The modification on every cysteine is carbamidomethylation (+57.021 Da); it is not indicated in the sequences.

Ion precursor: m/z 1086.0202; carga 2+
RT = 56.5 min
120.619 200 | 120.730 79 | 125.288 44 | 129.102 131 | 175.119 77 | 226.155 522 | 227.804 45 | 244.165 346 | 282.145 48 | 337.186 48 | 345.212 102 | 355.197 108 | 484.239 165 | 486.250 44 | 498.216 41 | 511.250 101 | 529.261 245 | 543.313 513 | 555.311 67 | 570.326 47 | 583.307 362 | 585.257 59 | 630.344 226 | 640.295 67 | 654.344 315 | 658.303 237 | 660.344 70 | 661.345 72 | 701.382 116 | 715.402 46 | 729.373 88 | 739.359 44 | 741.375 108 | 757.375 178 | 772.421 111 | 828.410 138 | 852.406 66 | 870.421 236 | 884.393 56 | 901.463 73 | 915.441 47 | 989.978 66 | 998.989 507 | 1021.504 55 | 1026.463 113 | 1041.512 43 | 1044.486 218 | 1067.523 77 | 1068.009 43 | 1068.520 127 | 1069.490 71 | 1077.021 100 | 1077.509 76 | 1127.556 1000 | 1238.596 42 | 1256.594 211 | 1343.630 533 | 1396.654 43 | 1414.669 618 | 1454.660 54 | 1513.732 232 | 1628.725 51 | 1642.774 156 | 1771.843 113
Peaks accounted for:
* 129.102 = y1-H2O
* 226.155 = y2-H2O
* 244.165 = y2
* 337.186 = PKE-H2O internal
* 345.212 = y3
* 355.197 = PKE internal
* 484.239 = PKEE internal
* 498.216 = PEEAA internal
* 511.250 = b5-H2O
* 529.261 = b5
* 543.313 = y5
* 583.307 = PKEEV internal
* 630.344 = y6
* 640.295 = b6-H2O
* 654.344 = PKEEVA internal
* 658.303 = b6
* 701.382 = y7
* 729.373 = a7
* 739.359 = b7-H2O
* 757.375 = b7
* 772.421 = y8
* 828.410 = b8
* 901.463 = y9
* 915.441 = b9
* 989.978 = y19-H2O^2+
* 998.989 = y19^2+
* 1026.463 = b10-H2O
* 1044.486 = b10
* 1077.021 = prec-H2O^2+
* 1077.509 = prec-NH3^2+
* 1127.556 = y11
* 1238.596 = y12-H2O
* 1256.594 = y12
* 1343.630 = y13
* 1396.654 = y14-H2O
* 1414.669 = y14
* 1513.732 = y15
* 1628.725 = b16
* 1642.774 = y16
Candidate: SSPKEEVASEPEEAASPTTPK (0.99)
Mods: none | Molecular formula: C91H147N23O38 | Matched intensity: 81% | Backbone bonds with an ion: 14 of 20 | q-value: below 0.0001 | Protein match: Nucleolar protein 56 (Nop56, Q9D6Z1) | Observed mass: 2170.026 Da | Residues the ladder does not order: P3-E5, P11-E12, P17-T18, P20-K21

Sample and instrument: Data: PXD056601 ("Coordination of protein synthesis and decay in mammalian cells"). The sample was sourced from Mus musculus. The protein sample was treated with trypsin for digestion. The instrument was Orbitrap Exploris 480, and the fragmentation method was HCD.